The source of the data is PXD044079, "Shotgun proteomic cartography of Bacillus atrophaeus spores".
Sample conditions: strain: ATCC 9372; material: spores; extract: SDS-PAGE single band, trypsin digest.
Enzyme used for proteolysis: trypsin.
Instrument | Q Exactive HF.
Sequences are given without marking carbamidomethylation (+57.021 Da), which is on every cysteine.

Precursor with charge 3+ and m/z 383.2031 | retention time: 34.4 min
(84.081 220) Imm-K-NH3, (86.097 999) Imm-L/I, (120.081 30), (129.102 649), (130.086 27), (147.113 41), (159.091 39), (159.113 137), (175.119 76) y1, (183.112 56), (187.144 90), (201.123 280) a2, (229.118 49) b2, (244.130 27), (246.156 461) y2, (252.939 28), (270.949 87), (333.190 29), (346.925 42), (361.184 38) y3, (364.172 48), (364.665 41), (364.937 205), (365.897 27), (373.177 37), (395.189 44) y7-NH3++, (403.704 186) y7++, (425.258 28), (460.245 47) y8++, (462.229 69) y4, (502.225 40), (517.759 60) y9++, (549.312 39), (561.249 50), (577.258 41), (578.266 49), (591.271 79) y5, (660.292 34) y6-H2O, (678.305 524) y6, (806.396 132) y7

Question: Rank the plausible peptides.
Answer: IDIKSETDAR (confidence 99%)

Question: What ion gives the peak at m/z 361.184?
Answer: m/z 361.184, ion y3, the last 3 residues (DAR), charge 1+.

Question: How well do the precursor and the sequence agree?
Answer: With a calculated m/z of 383.2033, the error comes to -0.5 ppm.